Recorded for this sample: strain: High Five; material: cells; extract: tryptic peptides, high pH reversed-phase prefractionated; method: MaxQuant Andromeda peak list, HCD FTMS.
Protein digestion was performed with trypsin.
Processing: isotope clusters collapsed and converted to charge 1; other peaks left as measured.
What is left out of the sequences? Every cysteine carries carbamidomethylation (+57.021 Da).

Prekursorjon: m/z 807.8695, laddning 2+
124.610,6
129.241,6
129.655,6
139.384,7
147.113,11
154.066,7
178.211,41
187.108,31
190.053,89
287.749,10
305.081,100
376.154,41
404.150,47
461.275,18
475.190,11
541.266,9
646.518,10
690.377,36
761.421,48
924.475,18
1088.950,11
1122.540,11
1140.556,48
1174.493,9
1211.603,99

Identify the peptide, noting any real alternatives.
1. [Acetyl]-M[Oxidation]DVADTYATQSQVK, 99%

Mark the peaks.
147.113 [y1]; 190.053 [b1]; 305.081 [b2]; 376.154 [a3]; 404.150 [b3]; 461.275 [y4]; 475.190 [b4]; 690.377 [y6]; 761.421 [y7]; 924.475 [y8]; 1122.540 [y10-18]; 1140.556 [y10]; 1211.603 [y11]

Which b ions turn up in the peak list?
b1, b2, b3 and b4.

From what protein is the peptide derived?
DNA replication licensing factor MCM6 (LOC118270792, A0A2H1VSP1, Spodoptera frugiperda), residues 1 to 14 (shared; other genes: 1).

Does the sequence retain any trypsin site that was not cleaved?
Zero.

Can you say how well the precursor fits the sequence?
Expected m/z 807.8694; deviation +0.1 ppm.